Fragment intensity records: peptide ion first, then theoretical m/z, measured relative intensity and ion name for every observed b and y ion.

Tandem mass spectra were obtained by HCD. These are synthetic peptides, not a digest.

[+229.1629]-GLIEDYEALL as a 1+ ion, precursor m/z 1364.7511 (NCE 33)
287.192	11 [b1]
400.276	38 [b2]
513.360	33 [b3]
642.402	28 [b4]
757.429	100 [b5]
920.493	23 [b6]
1049.535	60 [b7]
1120.572	53 [b8]
1233.656	24 [b9]

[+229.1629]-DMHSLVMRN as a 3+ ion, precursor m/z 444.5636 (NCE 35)
133.061	3 [y1]
289.162	2 [y2]
307.152	18 [b3²⁺]
345.197	100 [b1]
350.668	15 [b4²⁺]
407.210	1 [b5²⁺]
420.202	8 [y3]
428.727	2 [y7²⁺]
456.744	1 [b6²⁺]
476.238	36 [b2]
519.271	18 [y4]
613.297	3 [b3]
632.355	11 [y5]
719.387	15 [y6]

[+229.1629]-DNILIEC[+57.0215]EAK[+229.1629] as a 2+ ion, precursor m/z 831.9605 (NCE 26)
345.197	48 [b1]
376.276	47 [y1]
447.313	56 [y2]
459.240	39 [b2]
572.324	87 [b3]
576.355	16 [y3]
685.408	100 [b4]
736.386	58 [y4]
798.492	79 [b5]
865.429	96 [y5]
927.535	47 [b6]
978.513	82 [y6]
1087.566	13 [b7]
1091.597	75 [y7]
1204.681	17 [y8]
1216.608	38 [b8]
1287.645	21 [b9]
1318.724	40 [y9]

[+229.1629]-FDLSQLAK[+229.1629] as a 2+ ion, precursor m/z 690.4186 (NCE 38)
376.276	53 [y1]
377.239	24 [b1]
447.313	44 [y2]
492.266	100 [b2]
560.397	24 [y3]
605.350	21 [b3]
688.456	13 [y4]
692.382	19 [b4]
775.488	23 [y5]
820.440	25 [b5]
888.572	19 [y6]
933.524	17 [b6]
1003.599	12 [y7]
1004.561	16 [b7]

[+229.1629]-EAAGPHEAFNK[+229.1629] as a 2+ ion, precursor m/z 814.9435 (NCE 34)
359.213	74 [b1]
376.276	49 [y1]
430.250	81 [b2]
461.235	15 [b7²⁺]
487.766	11 [y6²⁺]
490.319	51 [y2]
496.754	8 [b8²⁺]
501.287	100 [b3]
536.293	6 [y7²⁺]
558.308	73 [b4]
564.804	16 [y8²⁺]
600.322	13 [y9²⁺]
635.841	45 [y10²⁺]
637.387	53 [y3]
655.361	5 [b5]
708.424	98 [y4]
792.420	53 [b6]
837.467	55 [y5]
921.463	63 [b7]
974.526	21 [y6]
992.500	34 [b8]
1071.578	54 [y7]
1128.600	63 [y8]
1139.568	20 [b9]
1199.637	32 [y9]
1253.611	20 [b10]
1270.674	31 [y10]

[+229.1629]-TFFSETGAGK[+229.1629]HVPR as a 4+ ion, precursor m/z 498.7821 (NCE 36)
175.119	90 [y1]
254.653	5 [y4²⁺]
272.172	55 [y2]
308.198	4 [y6³⁺]
331.218	25 [b1]
331.877	5 [y7³⁺]
350.884	17 [y8³⁺]
384.566	11 [y9³⁺]
461.793	27 [y6²⁺]
478.286	86 [b2]
497.311	23 [y7²⁺]
508.299	18 [y4]
525.822	100 [y8²⁺]
576.346	83 [y9²⁺]
625.355	54 [b3]
640.867	25 [y10²⁺]
684.383	27 [y11²⁺]
712.387	25 [b4]
841.429	16 [b5]

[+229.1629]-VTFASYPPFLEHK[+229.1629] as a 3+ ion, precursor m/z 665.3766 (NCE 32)
257.171	17 [y2²⁺]
321.692	4 [y3²⁺]
329.239	6 [b1]
376.276	27 [y1]
378.234	4 [y4²⁺]
430.286	5 [b2]
451.768	2 [y5²⁺]
500.295	12 [y6²⁺]
513.335	26 [y2]
548.821	100 [y7²⁺]
577.355	4 [b3]
630.353	2 [y8²⁺]
642.377	19 [y3]
648.392	11 [b4]
735.424	36 [b5]
755.461	13 [y4]
898.487	37 [b6]
902.530	8 [y5]
999.582	19 [y6]
1096.635	7 [y7]
1239.661	2 [b9]

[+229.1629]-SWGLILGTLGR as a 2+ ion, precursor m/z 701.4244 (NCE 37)
175.119	74 [y1]
232.140	12 [y2]
317.202	74 [b1]
345.224	10 [y3]
446.272	6 [y4]
503.294	47 [y5]
560.303	38 [b3]
616.378	30 [y6]
673.387	100 [b4]
729.462	26 [y7]
786.471	100 [b5]
842.546	13 [y8]
899.567	87 [y9]
956.577	24 [b7]
1057.624	24 [b8]
1085.647	52 [y10]
1170.708	3 [b9]
1227.730	19 [b10]

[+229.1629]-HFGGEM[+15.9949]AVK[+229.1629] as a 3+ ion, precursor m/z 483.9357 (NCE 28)
238.176	3 [y2²⁺]
286.163	3 [b3²⁺]
314.674	5 [b4²⁺]
347.212	10 [y4²⁺]
367.229	8 [b1]
376.276	71 [y1]
379.195	41 [b5²⁺]
452.713	100 [b6²⁺]
475.344	52 [y2]
488.231	52 [b7²⁺]
514.298	5 [b2]
537.766	5 [b8²⁺]
546.381	41 [y3]
571.319	6 [b3]
628.340	5 [b4]
693.417	3 [y4]
757.383	16 [b5]
904.418	2 [b6]
975.456	2 [b7]

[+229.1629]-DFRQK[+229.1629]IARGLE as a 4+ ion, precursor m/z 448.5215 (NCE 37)
148.060	9 [y1]
261.145	2 [y2]
324.687	3 [b3²⁺]
345.197	92 [b1]
378.566	2 [b5³⁺]
416.261	16 [b6³⁺]
433.940	2 [y9³⁺]
474.267	2 [y4]
482.963	100 [y10³⁺]
492.266	6 [b2]
508.327	12 [y7²⁺]
545.304	28 [y5]
567.345	1 [b5²⁺]
572.356	22 [y8²⁺]
648.367	3 [b3]
658.388	12 [y6]
659.406	5 [b7²⁺]
776.425	2 [b4]

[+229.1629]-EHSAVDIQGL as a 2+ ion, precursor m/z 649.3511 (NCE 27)
132.102	3 [y1]
189.123	3 [y2]
317.182	17 [y3]
359.213	1 [b1]
377.208	7 [b5²⁺]
430.266	3 [y4]
434.722	100 [b6²⁺]
491.264	31 [b7²⁺]
496.272	3 [b2]
545.293	1 [y5]
555.293	54 [b8²⁺]
583.304	3 [b3]
583.804	28 [b9²⁺]
654.341	7 [b4]
753.409	11 [b5]
868.436	18 [b6]
981.520	18 [b7]
1109.579	1 [b8]

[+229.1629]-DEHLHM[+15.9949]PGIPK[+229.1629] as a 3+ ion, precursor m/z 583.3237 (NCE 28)
306.153	2 [b3²⁺]
345.197	3 [b1]
362.695	1 [b4²⁺]
370.747	8 [y5²⁺]
376.276	4 [y1]
431.224	55 [b5²⁺]
444.265	7 [y6²⁺]
473.328	75 [y2]
474.240	7 [b2]
504.742	100 [b6²⁺]
512.794	9 [y7²⁺]
553.269	2 [b7²⁺]
569.336	3 [y8²⁺]
581.779	9 [b8²⁺]
586.413	4 [y3]
611.299	10 [b3]
637.866	1 [y9²⁺]
638.321	22 [b9²⁺]
643.434	4 [y4]
724.383	17 [b4]
740.487	58 [y5]
861.442	7 [b5]
887.522	3 [y6]
1008.477	3 [b6]

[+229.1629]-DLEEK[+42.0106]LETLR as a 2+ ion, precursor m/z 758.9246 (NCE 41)
175.119	100 [y1]
288.203	17 [y2]
345.197	89 [b1]
389.251	37 [y3]
458.281	25 [b2]
587.324	31 [b3]
631.377	11 [y5]
716.366	39 [b4]
801.483	16 [y6]
886.472	47 [b5]
930.525	13 [y7]
999.556	11 [b6]
1128.599	6 [b7]
1172.652	8 [y9]